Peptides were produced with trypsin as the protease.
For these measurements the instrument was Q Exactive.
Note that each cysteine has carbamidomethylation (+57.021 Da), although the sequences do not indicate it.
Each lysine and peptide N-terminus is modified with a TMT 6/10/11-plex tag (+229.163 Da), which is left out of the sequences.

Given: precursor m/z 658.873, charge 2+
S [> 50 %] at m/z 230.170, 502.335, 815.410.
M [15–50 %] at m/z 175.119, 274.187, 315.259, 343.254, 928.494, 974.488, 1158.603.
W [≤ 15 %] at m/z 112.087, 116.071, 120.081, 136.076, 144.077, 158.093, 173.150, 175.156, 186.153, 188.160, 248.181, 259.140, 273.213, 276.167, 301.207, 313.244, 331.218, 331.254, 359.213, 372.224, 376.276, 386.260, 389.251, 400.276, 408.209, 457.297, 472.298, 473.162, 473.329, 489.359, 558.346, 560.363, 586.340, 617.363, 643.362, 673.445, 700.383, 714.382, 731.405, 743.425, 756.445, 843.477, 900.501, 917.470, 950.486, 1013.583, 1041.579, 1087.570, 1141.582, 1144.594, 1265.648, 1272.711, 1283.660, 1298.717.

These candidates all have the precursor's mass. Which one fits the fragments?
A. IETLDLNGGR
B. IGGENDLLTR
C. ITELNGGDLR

B - IGGENDLLTR. The matched b and y ions number 4 for A, 16 for B and 4 for C.

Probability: 0.99
Ion assignments: tag ion at 230.170 | b6 at 815.410 | y4 at 502.335 | y9 at 974.488 | y1 at 175.119 | b7 at 928.494 | b1 at 343.254 | a1 at 315.259 | y2-NH3 at 259.140 | b8 at 1041.579 | b4 at 586.340 | y1-NH3 at 158.093 | y6 at 731.405 | b3 at 457.297 | b5 at 700.383 | b2 at 400.276 | y2 at 276.167 | immonium R-NH3 at 112.087 | y8 at 917.470 | y3 at 389.251 | a4 at 558.346 | y3-NH3 at 372.224 | a7 at 900.501 | a8 at 1013.583 | y5 at 617.363 | y6-NH3 at 714.382